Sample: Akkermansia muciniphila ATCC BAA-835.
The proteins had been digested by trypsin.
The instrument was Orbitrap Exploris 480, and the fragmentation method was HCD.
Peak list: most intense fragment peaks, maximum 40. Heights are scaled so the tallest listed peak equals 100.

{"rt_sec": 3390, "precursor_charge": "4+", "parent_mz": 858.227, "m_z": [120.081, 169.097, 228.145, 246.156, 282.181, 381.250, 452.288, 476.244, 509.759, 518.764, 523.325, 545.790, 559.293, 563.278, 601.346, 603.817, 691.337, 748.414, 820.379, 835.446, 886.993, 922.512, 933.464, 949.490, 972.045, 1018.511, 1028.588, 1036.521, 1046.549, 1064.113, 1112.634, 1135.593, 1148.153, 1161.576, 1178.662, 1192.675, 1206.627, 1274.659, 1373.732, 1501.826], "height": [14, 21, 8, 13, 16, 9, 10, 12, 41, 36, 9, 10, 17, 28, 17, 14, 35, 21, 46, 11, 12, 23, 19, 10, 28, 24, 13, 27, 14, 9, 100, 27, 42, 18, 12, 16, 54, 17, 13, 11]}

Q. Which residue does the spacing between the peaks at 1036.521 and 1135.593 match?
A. Peak-to-peak difference 99.072; matches valine (V), residue mass 99.068.

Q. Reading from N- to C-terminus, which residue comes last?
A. Residue: arginine (R).

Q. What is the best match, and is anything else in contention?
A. ARPYLFSNSVAPAIVAASIKVLDLLEQSTEAR - 99%

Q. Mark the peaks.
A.
- 246.156: y2+
- 476.244: y4+
- 563.278: y5+
- 691.337: y6+
- 820.379: y7+
- 933.464: y8+
- 1046.549: y9+
- 1161.576: y10+
- 1274.659: y11+
- 1373.732: y12+
- 1501.826: y13+
- 886.993: y16++
- 922.512: y17++
- 972.045: y18++
- 1028.588: y19++
- 1064.113: y20++
- 1112.634: y21++
- 1148.153: y22++
- 228.145: b2+
- 601.346: b5+
- 748.414: b6+
- 835.446: b7+
- 949.490: b8+
- 1036.521: b9+
- 518.764: b9++
- 1135.593: b10+
- 1206.627: b11+
- 603.817: b11++
- 1192.675: b23++
- 1018.511: b9-H2O+
- 509.759: b9-H2O++
- 559.293: b10-H2O++
- 169.097: int AP
- 282.181: int PAI
- 381.250: int PAIV
- 452.288: int PAIVA
- 523.325: int PAIVAA
- 120.081: imm F

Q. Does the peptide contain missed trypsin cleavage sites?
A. n = 1; after K20.

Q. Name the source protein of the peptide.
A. 2-amino-3-ketobutyrate coenzyme A ligase (kbl, B2ULD3), residues 269 to 300.

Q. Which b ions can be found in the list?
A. b2, b5, b6, b7, b8, b9, b10, b11 and b23.

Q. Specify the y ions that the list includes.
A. y2, y4, y5, y6, y7, y8, y9, y10, y11, y12, y13, y16, y17, y18, y19, y20, y21 and y22.